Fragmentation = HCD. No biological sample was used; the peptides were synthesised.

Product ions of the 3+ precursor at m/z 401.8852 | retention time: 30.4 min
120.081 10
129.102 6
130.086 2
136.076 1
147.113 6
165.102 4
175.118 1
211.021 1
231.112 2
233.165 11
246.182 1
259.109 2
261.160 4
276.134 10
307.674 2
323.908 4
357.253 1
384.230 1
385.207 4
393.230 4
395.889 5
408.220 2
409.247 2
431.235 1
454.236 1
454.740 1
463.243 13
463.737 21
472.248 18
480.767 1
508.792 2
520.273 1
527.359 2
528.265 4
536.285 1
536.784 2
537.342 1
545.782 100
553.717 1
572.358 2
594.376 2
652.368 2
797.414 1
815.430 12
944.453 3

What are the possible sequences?
#1 IFQYDKYVK [high, 99%]

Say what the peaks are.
{"147.11": "y1", "246.18": "y2", "409.25": "y3", "537.34": "y4", "652.37": "y5", "815.43": "y6", "408.22": "y6^2", "472.25": "y7^2", "545.78": "y8^2", "261.16": "b2", "129.10": "y1-H2O", "130.09": "y1-NH3", "797.41": "y6-H2O", "463.24": "y7-H2O^2", "463.74": "y7-NH3^2", "233.17": "a2", "276.13": "internal FQ", "120.08": "immonium F", "136.08": "immonium Y"}